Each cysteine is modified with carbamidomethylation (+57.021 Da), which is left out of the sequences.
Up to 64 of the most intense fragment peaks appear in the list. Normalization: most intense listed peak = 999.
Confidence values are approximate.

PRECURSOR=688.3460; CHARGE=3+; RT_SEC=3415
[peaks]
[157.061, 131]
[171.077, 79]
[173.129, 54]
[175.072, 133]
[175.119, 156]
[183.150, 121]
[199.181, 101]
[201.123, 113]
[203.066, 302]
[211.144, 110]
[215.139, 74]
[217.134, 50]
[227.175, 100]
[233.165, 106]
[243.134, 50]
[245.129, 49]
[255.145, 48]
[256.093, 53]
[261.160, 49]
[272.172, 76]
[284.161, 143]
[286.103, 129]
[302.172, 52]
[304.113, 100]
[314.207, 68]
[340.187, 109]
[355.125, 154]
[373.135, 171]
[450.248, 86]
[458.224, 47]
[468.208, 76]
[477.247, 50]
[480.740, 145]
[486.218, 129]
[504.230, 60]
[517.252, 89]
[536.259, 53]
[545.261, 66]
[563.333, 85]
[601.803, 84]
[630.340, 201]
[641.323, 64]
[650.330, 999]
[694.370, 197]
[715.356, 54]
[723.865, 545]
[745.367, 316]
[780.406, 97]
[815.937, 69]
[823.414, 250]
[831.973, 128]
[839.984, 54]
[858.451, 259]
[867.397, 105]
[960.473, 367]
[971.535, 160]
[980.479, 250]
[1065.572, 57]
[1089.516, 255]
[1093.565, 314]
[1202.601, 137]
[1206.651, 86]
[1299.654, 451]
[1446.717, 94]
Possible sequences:
  SDTSLIFPLEHEMLFQR, confident
Modifications: none; Formula: C93H143N23O28S; Monoisotopic mass: 2062.0194 Da; Precursor mass error: -1.5 ppm; Explained intensity: 71%; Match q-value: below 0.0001; Protein: Aminoglycoside phosphotransferase domain-containing protein (FRAAL0871, Q0RSC5); Taxon: Frankia alni; Measured neutral mass: 2062.016 Da
Fragment ions: int SL-CO = 173.13; a_2 = 175.07; y_1 = 175.12; int PL-CO = 183.15; int LI-CO = 199.18; int SL = 201.12; b_2 = 203.07; int PL = 211.14; int LE-CO = 215.14; int FP-CO = 217.13; int LI = 227.18; int IF-CO = 233.17; int LE = 243.13; int FP = 245.13; int IF = 261.16; int TSL-H2O = 284.16; b_3-H2O = 286.10; int TSL = 302.17; b_3 = 304.11; int SLI = 314.21; int PLE = 340.19; b_4-H2O = 373.14; y_3 = 450.25; int PLEH = 477.25; y_7++ = 480.74; b_5-H2O = 486.22; b_5 = 504.23; y_8-H2O++ = 536.26; y_8++ = 545.26; y_4 = 563.33; y_9++ = 601.80; y_10-H2O++ = 641.32; y_10++ = 650.33; y_5 = 694.37; y_11-NH3++ = 715.36; y_11++ = 723.87; y_12++ = 780.41; y_6 = 823.41; y_7 = 960.47; y_8 = 1089.52; y_9 = 1202.60; y_10 = 1299.65; y_11 = 1446.72

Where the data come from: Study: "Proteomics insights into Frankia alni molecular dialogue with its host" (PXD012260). The sample was sourced from Frankia alni ACN14a. Conditions of this sample: strain: ACN14a. The protease here was trypsin. Spectrometer: Q Exactive.